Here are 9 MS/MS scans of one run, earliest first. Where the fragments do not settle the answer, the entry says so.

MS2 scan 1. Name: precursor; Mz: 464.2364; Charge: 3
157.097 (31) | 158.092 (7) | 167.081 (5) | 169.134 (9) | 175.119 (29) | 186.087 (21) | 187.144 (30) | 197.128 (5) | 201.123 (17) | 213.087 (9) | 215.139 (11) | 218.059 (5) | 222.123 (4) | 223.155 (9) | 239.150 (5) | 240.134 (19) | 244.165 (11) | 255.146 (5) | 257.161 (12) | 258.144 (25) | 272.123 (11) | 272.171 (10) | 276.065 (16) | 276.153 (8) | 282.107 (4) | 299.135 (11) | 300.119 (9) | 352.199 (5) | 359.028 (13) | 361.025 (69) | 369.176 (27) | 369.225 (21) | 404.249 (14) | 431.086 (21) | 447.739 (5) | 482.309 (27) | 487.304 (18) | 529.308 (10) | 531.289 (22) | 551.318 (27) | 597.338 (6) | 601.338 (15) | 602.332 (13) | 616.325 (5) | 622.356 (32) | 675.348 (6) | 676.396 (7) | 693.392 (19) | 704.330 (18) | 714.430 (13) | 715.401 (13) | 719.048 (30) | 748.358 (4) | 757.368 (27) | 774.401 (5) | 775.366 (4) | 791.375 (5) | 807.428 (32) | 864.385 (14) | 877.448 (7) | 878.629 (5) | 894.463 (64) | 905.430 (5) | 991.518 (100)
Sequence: GAGVDPSNAAFKEK, 99%
Matched peaks:
- 276.153: y2+ +EK
- 404.249: y3+ +K
- 551.318: y4+ +F
- 622.356: y5+ +A
- 693.392: y6+ +A
- 807.428: y7+ +N
- 894.463: y8+ +S
- 447.739: y8++
- 991.518: y9+ +P
- 186.087: b3+ +GAG
- 258.144: y2-H2O+
- 877.448: y8-NH3+
- 158.092: a3+
- 272.123: int(GVD)
- 282.107: int(DPS-H2O)
- 299.135: int(PSN)
- 300.119: int(DPS)
- 369.176: int(GVDP)

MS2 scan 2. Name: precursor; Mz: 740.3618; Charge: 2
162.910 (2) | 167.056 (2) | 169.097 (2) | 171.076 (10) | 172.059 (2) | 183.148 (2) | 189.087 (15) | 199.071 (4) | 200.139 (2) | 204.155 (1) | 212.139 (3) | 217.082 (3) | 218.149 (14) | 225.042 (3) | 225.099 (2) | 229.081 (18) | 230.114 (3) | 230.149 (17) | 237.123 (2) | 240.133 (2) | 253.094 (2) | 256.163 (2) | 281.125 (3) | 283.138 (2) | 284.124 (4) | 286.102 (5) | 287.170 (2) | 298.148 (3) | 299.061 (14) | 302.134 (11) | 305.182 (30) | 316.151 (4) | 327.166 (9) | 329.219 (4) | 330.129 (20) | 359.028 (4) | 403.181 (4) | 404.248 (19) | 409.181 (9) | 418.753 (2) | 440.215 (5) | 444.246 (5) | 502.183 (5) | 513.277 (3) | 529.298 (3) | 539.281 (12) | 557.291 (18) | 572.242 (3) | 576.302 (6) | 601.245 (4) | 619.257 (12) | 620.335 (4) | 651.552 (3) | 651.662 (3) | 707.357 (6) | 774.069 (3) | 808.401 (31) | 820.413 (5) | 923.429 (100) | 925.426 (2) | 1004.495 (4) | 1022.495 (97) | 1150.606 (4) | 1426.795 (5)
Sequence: (+42.01)-ADTKVDTSSEVSAK, 99%
Matched peaks:
- 218.149: y2+ +AK
- 305.182: y3+ +S
- 404.248: y4+ +V
- 707.357: y7+ +SSE
- 808.401: y8+ +T
- 923.429: y9+ +D
- 1022.495: y10+ +V
- 1150.606: y11+ +K
- 229.081: b2+ +(+42.01)-AD
- 330.129: b3+ +T
- 557.291: b5+ +KV
- 200.139: y2-H2O+
- 287.170: y3-H2O+
- 1004.495: y10-H2O+
- 440.215: b4-H2O+
- 539.281: b5-H2O+
- 302.134: a3+
- 529.298: a5+
- 171.076: int(TS-H2O)
- 189.087: int(TS)
- 199.071: int(DT-H2O)
- 212.139: int(TK-H2O)
- 217.082: int(DT)
- 230.149: int(TK)
- 316.151: int(VDT)
- 329.219: int(TKV)
- 403.181: int(VDTS)
- 444.246: int(DTKV)

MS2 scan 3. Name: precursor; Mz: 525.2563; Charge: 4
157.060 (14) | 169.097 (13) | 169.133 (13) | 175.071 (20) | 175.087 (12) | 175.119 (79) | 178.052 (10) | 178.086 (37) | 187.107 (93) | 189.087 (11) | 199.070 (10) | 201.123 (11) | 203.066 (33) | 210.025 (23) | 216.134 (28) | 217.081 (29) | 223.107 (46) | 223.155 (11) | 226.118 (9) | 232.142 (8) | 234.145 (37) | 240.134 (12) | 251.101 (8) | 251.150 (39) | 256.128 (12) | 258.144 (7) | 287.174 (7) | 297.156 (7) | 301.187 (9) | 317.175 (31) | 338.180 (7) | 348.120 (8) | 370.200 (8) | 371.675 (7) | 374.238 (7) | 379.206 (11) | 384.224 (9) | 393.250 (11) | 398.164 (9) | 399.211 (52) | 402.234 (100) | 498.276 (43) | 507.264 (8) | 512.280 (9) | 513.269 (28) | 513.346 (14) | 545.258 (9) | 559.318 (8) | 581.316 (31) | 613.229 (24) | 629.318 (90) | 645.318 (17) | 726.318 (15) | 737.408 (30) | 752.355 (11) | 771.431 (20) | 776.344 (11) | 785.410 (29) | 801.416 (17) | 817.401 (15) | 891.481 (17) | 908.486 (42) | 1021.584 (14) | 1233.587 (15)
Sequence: YSDVSEMQHLHLQQPASK, 90%
Matched peaks:
- 234.145: y2+ +SK
- 402.234: y4+ +PA
- 771.431: y7+ +LQQ
- 908.486: y8+ +H
- 1021.584: y9+ +L
- 817.401: y14++
- 251.101: b2+ +YS
- 216.134: y2-H2O+
- 287.174: y3-H2O+
- 384.224: y4-H2O+
- 512.280: y5-H2O+
- 513.269: y5-NH3+
- 891.481: y8-NH3+
- 348.120: b3-H2O+
- 776.344: b13-NH3++
- 223.107: a2+
- 256.128: int(PAS)
- 297.156: int(QPA)
- 379.206: int(QHL)
- 507.264: int(HLQQ)

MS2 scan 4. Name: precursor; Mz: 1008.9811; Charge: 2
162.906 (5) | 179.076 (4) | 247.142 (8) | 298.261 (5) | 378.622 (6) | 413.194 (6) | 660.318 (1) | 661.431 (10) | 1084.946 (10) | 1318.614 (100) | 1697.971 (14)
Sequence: FVTSTYPPGEEQTEYLR, 60%
Matched peaks:
- 1318.614: y11+
- 247.142: b2+ +FV

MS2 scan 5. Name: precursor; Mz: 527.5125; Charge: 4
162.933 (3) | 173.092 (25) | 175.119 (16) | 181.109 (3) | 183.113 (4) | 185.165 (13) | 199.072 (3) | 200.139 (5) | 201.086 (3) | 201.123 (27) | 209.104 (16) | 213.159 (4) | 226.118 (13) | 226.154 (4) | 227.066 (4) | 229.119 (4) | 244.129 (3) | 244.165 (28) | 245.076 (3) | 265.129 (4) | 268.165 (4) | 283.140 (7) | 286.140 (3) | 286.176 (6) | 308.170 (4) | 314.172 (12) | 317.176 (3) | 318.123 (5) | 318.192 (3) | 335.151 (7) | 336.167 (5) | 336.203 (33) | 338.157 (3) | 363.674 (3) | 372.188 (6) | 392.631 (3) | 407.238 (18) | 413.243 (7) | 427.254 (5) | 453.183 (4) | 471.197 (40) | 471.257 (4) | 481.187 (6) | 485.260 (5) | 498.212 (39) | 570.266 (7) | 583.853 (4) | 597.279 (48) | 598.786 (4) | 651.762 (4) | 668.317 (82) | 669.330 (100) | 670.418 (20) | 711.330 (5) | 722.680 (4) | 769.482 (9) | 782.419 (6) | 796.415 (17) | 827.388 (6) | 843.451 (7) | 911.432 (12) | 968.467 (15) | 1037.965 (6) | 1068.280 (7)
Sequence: VVHAFDIEDLGDKAVYC(+57.02)R, 99%
Matched peaks:
- 175.119: y1+ +R
- 335.151: y2+ +C(+57.02)
- 498.212: y3+ +Y
- 597.279: y4+ +V
- 668.317: y5+ +A
- 796.415: y6+ +K
- 911.432: y7+ +D
- 968.467: y8+ +G
- 598.786: y10++ +DL
- 336.203: b3+ +VVH
- 407.238: b4+ +A
- 669.330: b6+ +FD
- 782.419: b7+ +I
- 318.123: y2-NH3+
- 481.187: y3-NH3+
- 711.330: y12-NH3++
- 318.192: b3-H2O+
- 181.109: int(HA-CO)
- 200.139: int(KA)
- 201.123: int(DI-CO)
- 209.104: int(HA)
- 227.066: int(ED-H2O)
- 229.119: int(DI)
- 244.129: int(DK)
- 245.076: int(ED)
- 286.140: int(DLG)
- 308.170: int(VHA)
- 372.188: int(GDKA)
- 471.197: int(HAFD)

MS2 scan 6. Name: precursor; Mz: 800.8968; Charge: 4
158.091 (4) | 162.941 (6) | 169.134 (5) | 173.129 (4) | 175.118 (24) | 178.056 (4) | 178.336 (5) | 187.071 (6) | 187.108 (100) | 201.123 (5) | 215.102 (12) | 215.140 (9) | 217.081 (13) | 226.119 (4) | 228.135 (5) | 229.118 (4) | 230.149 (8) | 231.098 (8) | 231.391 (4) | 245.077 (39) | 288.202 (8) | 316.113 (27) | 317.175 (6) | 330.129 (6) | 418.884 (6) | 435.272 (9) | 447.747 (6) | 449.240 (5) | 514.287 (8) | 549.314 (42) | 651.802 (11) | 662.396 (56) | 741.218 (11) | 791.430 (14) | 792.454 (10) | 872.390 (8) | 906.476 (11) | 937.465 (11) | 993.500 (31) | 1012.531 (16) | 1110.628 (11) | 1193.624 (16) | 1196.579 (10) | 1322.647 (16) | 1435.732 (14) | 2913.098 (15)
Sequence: DVDEAYM(+15.99)NKVELEAKLESLTDEINFLR, 90%
Matched peaks:
- 175.118: y1+ +R
- 288.202: y2+ +L
- 435.272: y3+ +F
- 549.314: y4+ +N
- 662.396: y5+ +I
- 791.430: y6+ +E
- 906.476: y7+ +D
- 215.102: b2+ +DV
- 330.129: b3+ +D
- 158.091: y1-NH3+
- 187.108: a2+
- 173.129: int(SL-CO)
- 201.123: int(SL)
- 215.140: int(LT)
- 217.081: int(ES)
- 228.135: int(IN)
- 229.118: int(VE)
- 245.077: int(DE)
- 316.113: int(DEA)

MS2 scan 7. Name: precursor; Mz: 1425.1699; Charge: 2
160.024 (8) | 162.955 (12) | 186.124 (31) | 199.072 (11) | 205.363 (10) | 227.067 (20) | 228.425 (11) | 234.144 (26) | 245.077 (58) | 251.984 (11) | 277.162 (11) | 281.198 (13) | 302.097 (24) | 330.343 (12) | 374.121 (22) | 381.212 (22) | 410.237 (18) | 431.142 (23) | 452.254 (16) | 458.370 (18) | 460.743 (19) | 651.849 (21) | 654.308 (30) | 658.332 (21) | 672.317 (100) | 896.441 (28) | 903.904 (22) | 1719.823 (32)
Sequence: (+42.01)-SDEGKLFVGGLSFDTTEQSLEDAFSK, 90%
Matched peaks:
- 234.144: y2+ +SK
- 381.212: y3+ +F
- 452.254: y4+ +A
- 896.441: y8+
- 245.077: b2+ +(+42.01)-SD
- 374.121: b3+ +E
- 431.142: b4+ +G
- 672.317: b6+ +KL
- 227.067: b2-H2O+
- 654.308: b6-H2O+
- 186.124: int(GK)
- 302.097: int(DEG)

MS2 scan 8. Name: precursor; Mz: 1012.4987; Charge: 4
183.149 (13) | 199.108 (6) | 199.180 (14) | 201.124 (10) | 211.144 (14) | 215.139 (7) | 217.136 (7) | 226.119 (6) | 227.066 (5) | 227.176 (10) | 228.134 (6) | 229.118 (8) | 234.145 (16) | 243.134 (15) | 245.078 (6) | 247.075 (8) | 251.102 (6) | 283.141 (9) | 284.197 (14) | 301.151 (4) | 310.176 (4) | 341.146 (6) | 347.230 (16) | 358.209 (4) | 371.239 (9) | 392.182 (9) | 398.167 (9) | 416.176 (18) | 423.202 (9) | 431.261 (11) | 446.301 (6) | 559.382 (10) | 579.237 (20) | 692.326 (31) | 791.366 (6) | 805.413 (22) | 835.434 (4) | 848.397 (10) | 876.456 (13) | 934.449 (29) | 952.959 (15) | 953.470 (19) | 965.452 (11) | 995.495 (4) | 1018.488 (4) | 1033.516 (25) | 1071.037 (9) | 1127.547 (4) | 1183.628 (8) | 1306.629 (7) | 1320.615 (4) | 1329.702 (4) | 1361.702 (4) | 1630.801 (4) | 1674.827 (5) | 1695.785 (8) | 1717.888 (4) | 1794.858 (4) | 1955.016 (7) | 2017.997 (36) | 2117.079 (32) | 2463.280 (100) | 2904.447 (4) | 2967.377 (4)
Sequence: DGKDYIIEVMDSSMPLIGEHVEEDRQLIC(+57.02)DLVISK, 90%
Matched peaks:
- 234.145: y2+ +SK
- 347.230: y3+ +I
- 446.301: y4+ +V
- 559.382: y5+ +L
- 1717.888: y14+
- 1183.628: y20++
- 2463.280: y21+ +P
- 301.151: b3+ +DGK
- 416.176: b4+ +D
- 579.237: b5+ +Y
- 692.326: b6+ +I
- 805.413: b7+ +I
- 934.449: b8+ +E
- 1033.516: b9+ +V
- 1794.858: b16+
- 215.139: y4-NH3++
- 283.141: b3-H2O+
- 398.167: b4-H2O+
- 183.149: int(PL-CO)
- 199.180: int(II-CO)
- 201.124: int(IS)
- 211.144: int(PL)
- 227.066: int(ED-H2O)
- 227.176: int(II)
- 229.118: int(EV)
- 243.134: int(IE)
- 245.078: int(ED)
- 247.075: int(MD)
- 284.197: int(LIG)
- 392.182: int(DYI)
- 423.202: int(GEHV)

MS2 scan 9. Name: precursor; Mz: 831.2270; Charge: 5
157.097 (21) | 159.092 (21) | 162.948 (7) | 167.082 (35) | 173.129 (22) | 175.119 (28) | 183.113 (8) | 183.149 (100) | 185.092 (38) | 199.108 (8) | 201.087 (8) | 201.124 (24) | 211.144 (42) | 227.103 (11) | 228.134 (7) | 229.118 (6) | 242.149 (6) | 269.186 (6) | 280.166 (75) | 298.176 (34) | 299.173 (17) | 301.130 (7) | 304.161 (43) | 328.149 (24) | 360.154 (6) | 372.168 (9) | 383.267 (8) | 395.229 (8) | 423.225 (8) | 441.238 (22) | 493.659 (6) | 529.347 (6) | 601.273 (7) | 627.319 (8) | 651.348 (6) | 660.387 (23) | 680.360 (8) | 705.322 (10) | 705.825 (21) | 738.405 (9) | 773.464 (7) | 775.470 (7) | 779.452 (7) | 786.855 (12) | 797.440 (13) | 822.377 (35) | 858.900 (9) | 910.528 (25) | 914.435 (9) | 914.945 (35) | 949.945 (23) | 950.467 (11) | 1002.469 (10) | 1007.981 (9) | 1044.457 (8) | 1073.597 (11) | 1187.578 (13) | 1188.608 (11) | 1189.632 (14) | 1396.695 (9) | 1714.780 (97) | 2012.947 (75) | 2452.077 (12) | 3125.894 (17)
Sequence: LSPLPSIPETIKEVIYDMLNALAAYHAPEEAERGEER, 90%
Matched peaks:
- 175.119: y1+ +R
- 304.161: y2+ +E
- 601.273: y10++
- 705.322: y12++ +HA
- 786.855: y13++ +Y
- 822.377: y14++ +A
- 1714.780: y15+ +A
- 914.435: y16++ +L
- 949.945: y17++ +A
- 2012.947: y18+ +N
- 201.124: b2+ +LS
- 298.176: b3+ +P
- 183.113: b2-H2O+
- 280.166: b3-H2O+
- 173.129: a2+
- 157.097: int(SP-CO)
- 167.082: int(SP-H2O)
- 183.149: int(PL-CO)
- 185.092: int(SP)
- 199.108: int(PE-CO)
- 201.087: int(EA)
- 211.144: int(PL)
- 227.103: int(PE)
- 228.134: int(LN)
- 229.118: int(EV)
- 299.173: int(LNA)
- 301.130: int(YH)
- 328.149: int(PET)
- 372.168: int(AYH)
- 395.229: int(SPLP)
- 441.238: int(IPET)

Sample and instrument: Sample details: organism: Carassius carassius. The digesting enzyme was trypsin. Acquisition was done on Q Exactive.